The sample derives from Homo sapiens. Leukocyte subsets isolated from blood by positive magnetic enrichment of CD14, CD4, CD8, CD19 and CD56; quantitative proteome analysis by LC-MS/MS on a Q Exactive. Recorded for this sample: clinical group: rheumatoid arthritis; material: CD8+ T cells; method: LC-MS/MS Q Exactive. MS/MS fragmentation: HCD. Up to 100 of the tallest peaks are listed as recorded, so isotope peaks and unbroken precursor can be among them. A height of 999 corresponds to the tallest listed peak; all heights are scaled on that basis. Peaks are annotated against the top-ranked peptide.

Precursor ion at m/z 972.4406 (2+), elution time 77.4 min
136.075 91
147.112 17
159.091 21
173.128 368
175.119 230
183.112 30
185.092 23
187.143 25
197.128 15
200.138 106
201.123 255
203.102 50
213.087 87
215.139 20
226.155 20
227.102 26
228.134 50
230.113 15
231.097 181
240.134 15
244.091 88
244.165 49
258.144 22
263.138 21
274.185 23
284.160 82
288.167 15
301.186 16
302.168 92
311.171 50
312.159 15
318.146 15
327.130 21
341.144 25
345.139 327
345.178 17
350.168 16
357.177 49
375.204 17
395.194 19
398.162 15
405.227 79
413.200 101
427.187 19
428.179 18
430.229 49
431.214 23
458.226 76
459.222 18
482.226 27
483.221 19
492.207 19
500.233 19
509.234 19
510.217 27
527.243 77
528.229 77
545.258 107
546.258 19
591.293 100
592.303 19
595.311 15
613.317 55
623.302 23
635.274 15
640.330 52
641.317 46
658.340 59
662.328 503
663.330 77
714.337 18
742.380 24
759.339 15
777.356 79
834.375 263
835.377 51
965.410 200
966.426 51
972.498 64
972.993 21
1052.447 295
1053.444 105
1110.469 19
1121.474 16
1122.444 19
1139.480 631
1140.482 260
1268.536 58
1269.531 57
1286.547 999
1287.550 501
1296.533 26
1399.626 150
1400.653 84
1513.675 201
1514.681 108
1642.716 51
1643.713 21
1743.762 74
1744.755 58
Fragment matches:
175.12  y(1) +R
274.19  y(2) +V
405.23  y(3) +M
591.29  y(5) +GE
662.33  y(6) +A
777.36  y(7) +D
834.38  y(8) +G
965.41  y(9) +M
1052.45  y(10) +S
1139.48  y(11) +S
1286.55  y(12) +F
1399.63  y(13) +I
1513.68  y(14) +N
1642.72  y(15) +E
1743.76  y(16) +T
201.12  b(2) +TV
302.17  b(3) +T
431.21  b(4) +E
545.26  b(5) +N
658.34  b(6) +I
759.34  y(7)-H2O
1121.47  y(11)-H2O
1122.44  y(11)-NH3
1268.54  y(12)-H2O
183.11  b(2)-H2O
284.16  b(3)-H2O
413.20  b(4)-H2O
527.24  b(5)-H2O
528.23  b(5)-NH3
640.33  b(6)-H2O
641.32  b(6)-NH3
173.13  a(2)
200.14  int(NI-CO)
203.10  int(TE-CO)
213.09  int(TE-H2O)
228.13  int(NI)
231.10  int(TE)
244.09  int(EN)
327.13  int(TEN-H2O)
345.14  int(TEN)
357.18  int(ENI)
375.20  int(NIF)
458.23  int(TENI)
546.26  b(5) iso1
663.33  y(6) iso1
835.38  y(8) iso1
1053.44  y(10) iso1
1140.48  y(11) iso1
1269.53  y(12)-H2O iso1
1287.55  y(12) iso1
1514.68  y(14) iso1
1643.71  y(15) iso1
1744.76  y(16) iso1
Call: TVTENIFSSMGDAGEMVR (confident)
Modifications: none
Theoretical neutral mass: 1942.8765 Da
Matched intensity: 86%
Order not shown by the fragments: T1-V2, G14-E15